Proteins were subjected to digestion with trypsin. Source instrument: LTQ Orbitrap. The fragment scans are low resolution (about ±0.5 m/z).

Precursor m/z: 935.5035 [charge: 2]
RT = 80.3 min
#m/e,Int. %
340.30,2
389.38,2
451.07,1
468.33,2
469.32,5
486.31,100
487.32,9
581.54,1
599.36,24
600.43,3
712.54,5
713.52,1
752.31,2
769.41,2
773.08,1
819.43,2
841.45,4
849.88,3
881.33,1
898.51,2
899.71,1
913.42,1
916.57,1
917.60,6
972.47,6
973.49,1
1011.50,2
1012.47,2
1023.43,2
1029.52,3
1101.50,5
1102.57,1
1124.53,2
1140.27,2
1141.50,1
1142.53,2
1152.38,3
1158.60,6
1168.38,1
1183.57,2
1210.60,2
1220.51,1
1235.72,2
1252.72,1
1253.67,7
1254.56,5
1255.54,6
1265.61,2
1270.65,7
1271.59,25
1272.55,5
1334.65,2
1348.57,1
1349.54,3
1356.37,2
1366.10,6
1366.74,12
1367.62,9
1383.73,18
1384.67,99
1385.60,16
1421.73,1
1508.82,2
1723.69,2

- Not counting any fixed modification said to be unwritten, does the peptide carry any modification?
  No modification to report.

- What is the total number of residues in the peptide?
  Residue count: 16.

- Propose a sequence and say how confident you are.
  * FYSSLDKTISIQKPDK (fairly high, 95%)

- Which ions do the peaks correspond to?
  y4-H2O 469.32 | b7 841.45 | y9 1029.52 | b10 1142.53 | b12-NH3 1366.74 | b12-NH3 isotope 1367.62 | b12 1383.73 | b15 1723.69

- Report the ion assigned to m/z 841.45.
  m/z 841.45 is assigned as b7, that is, the first 7 residues (FYSSLDK), charge 1+.

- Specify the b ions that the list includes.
  b7, b10, b12 and b15.